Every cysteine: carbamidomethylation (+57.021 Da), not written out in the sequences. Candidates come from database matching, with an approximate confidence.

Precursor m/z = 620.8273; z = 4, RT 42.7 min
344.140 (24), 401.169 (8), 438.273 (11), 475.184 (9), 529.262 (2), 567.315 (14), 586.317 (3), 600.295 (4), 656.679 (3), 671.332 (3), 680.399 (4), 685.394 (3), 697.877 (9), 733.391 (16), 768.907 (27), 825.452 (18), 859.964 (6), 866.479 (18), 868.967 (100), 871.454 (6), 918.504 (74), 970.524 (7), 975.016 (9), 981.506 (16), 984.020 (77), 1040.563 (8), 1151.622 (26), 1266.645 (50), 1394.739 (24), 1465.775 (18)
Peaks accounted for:
ion	m/z
b4	401.17
y3	438.27
internal-DDIM	475.18
y4	567.32
y5	680.40
y11^2	697.88
y12^2	733.39
y13^2	768.91
y14^2	825.45
y15-H2O^2	859.96
y6	866.48
y15^2	868.97
y16^2	918.50
y17-H2O^2	975.02
y7	981.51
y17^2	984.02
y18^2	1040.56
y9	1151.62
y10	1266.65
y11	1394.74
y12	1465.78
Interpretation: GIDDIMVSLAAKDGIDWLEYKK (almost certain, 99%)
PTMs: none
Monoisotopic mass: 2479.2669 Da
Cleavages seen: 15 of 21
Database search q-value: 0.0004

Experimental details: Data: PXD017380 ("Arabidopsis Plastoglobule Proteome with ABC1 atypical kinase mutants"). Organism: Arabidopsis thaliana. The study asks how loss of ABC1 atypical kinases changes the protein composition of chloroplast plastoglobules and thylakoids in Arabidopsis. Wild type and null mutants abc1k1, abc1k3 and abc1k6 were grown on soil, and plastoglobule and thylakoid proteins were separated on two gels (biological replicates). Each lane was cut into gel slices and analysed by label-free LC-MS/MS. Recorded for this sample: strain: Col-0; time: 2.5 weeks growth; medium: soil, 16 hour photoperiod. Protease: trypsin. For these measurements the instrument was Q Exactive.